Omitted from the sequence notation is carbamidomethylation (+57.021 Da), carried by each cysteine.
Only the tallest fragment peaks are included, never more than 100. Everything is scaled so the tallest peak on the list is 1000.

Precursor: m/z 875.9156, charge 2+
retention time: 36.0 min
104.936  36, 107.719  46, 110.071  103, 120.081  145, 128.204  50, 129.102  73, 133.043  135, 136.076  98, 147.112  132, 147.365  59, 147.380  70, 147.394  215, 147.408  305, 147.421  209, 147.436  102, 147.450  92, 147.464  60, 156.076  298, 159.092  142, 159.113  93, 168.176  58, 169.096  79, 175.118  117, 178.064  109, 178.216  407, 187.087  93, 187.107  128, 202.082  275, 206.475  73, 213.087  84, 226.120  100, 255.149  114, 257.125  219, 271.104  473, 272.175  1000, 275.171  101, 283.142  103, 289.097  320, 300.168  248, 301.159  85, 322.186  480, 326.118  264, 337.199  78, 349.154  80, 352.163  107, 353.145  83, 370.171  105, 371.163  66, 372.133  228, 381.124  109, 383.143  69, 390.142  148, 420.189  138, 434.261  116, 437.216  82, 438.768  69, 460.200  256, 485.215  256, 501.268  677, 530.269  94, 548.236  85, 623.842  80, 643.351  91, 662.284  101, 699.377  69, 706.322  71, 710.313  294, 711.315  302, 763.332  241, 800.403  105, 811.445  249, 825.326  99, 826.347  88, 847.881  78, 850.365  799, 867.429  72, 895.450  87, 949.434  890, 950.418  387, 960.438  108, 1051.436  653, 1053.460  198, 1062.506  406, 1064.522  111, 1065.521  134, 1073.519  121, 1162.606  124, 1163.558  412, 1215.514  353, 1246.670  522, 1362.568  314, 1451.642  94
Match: WICQTIVSTNQYTH
Estimated confidence: secure, 99%
Modified residues: only the fixed ones | Theoretical neutral mass: 1749.8145 Da | Precursor error: +1.3 ppm | Bond coverage: 12 of 13
What each peak is: a2 at 272.175, y8 at 949.434, y7 at 850.365, y10 at 1163.558, y9 at 1062.506, y1 at 156.076, b3 at 460.200, b2 at 300.168, y6 at 763.332, CQT-H2O internal at 372.133, y2 at 257.125, CQT internal at 390.142, Imm-W at 159.092, y3 at 420.189, Imm-C(cam) at 133.043, Imm-H at 110.071, y5 at 662.284, Imm-Y at 136.076, y12 at 1451.642, y4 at 548.236

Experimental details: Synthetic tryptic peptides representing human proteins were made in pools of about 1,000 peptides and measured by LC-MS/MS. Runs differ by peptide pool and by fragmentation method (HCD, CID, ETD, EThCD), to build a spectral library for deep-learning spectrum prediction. Instrument = Orbitrap Fusion ETD; fragmentation = HCD. These are synthetic peptides, not a digest.